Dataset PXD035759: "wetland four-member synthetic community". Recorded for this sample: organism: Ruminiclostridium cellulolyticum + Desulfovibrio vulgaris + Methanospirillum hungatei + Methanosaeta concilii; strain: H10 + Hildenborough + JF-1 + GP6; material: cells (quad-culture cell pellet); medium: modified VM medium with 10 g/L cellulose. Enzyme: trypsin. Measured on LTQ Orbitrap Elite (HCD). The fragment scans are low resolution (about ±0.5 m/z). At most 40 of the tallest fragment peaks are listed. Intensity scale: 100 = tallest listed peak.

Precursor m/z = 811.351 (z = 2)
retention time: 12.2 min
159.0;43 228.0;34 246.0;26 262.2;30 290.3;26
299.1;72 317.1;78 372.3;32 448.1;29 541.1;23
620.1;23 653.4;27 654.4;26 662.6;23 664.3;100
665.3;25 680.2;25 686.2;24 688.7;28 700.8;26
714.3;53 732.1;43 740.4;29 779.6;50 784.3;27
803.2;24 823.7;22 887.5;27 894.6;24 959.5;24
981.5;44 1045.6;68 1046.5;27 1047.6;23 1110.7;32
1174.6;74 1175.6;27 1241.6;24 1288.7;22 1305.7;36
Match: SASAMESAM[Oxidation]NNHIDK (99%)
Modifications: oxidation on M9 | Formula: C63H104N20O26S2 | Share of listed intensity explained: 60% | Bonds covered: 10 of 14 | Taxon: Ruminiclostridium cellulolyticum | Precursor neutral mass: 1620.687 Da | Termini: one end was not made by the enzyme | Stretches of unproven order: S1-A2, H12-I13, D14-K15
Labelled peaks:
159.0;43 [b2] 228.0;34 [b3-H2O] 246.0;26 [b3] 262.2;30 [y2] 290.3;26 [?]
299.1;72 [b4-H2O] 317.1;78 [b4] 372.3;32 [?] 448.1;29 [b5] 541.1;23 [?]
620.1;23 [?] 653.4;27 [y11^2] 654.4;26 [?] 662.6;23 [?] 664.3;100 [b7]
665.3;25 [b7+i] 680.2;25 [?] 686.2;24 [?] 688.7;28 [y12^2] 700.8;26 [?]
714.3;53 [?] 732.1;43 [?] 740.4;29 [y6] 779.6;50 [?] 784.3;27 [?]
803.2;24 [prec-NH3^2] 823.7;22 [?] 887.5;27 [y7] 894.6;24 [?] 959.5;24 [?]
981.5;44 [?] 1045.6;68 [y9] 1046.5;27 [y9+i] 1047.6;23 [?] 1110.7;32 [b11]
1174.6;74 [y10] 1175.6;27 [y10+i] 1241.6;24 [?] 1288.7;22 [y11-NH3] 1305.7;36 [y11]